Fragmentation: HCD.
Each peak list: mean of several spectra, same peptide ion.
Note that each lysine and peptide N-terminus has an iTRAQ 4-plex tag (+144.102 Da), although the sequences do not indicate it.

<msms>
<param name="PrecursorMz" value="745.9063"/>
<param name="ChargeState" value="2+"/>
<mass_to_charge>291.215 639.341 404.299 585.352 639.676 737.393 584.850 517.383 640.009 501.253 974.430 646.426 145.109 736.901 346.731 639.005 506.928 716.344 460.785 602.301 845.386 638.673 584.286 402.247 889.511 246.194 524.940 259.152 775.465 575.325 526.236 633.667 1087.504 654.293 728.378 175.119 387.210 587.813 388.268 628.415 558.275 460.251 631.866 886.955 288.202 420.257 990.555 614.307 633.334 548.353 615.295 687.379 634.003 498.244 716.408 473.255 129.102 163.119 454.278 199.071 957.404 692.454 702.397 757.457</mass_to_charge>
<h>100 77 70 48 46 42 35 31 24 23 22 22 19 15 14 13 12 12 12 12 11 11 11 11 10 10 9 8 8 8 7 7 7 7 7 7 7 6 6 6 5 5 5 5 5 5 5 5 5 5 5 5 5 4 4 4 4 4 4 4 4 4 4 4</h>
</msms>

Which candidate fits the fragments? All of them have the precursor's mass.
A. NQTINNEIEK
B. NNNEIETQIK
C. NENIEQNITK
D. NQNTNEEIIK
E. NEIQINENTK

D, which is NQNTNEEIIK. How many b and y ions match? 4 for A, 4 for B, 2 for C, 15 for D and 3 for E.

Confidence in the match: very strong
Peak assignments: 291.22 y1, 404.30 y2, 517.38 y3, 646.43 y4, 775.47 y5, 889.51 y6, 990.56 y7, 259.15 b1, 387.21 b2, 501.25 b3, 602.30 b4, 716.34 b5, 845.39 b6, 974.43 b7, 1087.50 b8, 628.42 y4-H2O, 757.46 y5-H2O, 584.29 b4-H2O, 957.40 b7-NH3, 473.26 a3, 736.90 prec-H2O^2, 737.39 prec-NH3^2, 145.11 whole tag